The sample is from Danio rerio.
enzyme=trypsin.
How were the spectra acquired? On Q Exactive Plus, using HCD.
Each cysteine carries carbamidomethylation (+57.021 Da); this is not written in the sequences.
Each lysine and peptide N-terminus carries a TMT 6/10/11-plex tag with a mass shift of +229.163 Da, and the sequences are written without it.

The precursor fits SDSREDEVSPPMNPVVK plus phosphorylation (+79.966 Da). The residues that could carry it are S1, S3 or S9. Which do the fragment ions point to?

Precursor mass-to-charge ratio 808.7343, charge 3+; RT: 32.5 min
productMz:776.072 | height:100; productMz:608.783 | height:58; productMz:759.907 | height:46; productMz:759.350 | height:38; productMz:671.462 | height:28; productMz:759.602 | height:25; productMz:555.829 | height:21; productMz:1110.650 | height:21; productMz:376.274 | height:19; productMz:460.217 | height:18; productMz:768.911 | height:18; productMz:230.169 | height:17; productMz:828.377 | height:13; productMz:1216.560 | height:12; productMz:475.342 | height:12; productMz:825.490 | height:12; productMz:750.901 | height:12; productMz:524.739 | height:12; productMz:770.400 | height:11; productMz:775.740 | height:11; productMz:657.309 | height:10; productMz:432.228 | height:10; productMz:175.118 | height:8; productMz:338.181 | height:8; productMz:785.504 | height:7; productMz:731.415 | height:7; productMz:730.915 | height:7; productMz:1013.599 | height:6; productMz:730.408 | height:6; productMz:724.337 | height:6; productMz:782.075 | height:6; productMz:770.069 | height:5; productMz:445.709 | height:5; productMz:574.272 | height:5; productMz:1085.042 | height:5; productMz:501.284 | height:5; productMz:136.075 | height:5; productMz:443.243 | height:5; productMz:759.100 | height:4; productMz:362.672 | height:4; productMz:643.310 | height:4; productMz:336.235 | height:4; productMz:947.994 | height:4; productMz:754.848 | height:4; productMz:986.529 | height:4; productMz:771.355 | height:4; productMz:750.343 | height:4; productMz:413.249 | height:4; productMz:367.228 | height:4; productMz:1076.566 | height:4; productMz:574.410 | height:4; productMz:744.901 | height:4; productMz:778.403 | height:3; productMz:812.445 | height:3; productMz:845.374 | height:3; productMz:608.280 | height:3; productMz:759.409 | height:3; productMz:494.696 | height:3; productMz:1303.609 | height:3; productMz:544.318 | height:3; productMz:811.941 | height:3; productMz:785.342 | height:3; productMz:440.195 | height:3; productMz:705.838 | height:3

The site is S9, that is, SDSREDEVS[Phospho]PPMNPVVK. The ion evidence from b4^2 at 338.181, b6^2 at 460.217 and b7^2 at 524.739 matches a modified S9 and not a modification on S3. Putting the modification on S9 matches b2 at 432.228, b6^2 at 460.217 and b7^2 at 524.739; putting it on S1 does not.

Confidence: near certain
Annotated peaks:
mz,ion
230.169,intact tag
336.235,y4^2
338.181,b4^2
376.274,y1
432.228,b2
440.195,PPMN internal
460.217,b6^2
475.342,y2
524.739,b7^2
555.829,y8^2
574.272,b8^2
574.410,y3
608.783,b9-98^2
657.309,b10-98^2
671.462,y4
705.838,b11-98^2
771.355,b12-98^2
776.072,p-98^3
785.504,y5
828.377,b13-98^2
947.994,y15-98^2
1013.599,y7
1110.650,y8
1216.560,b9-98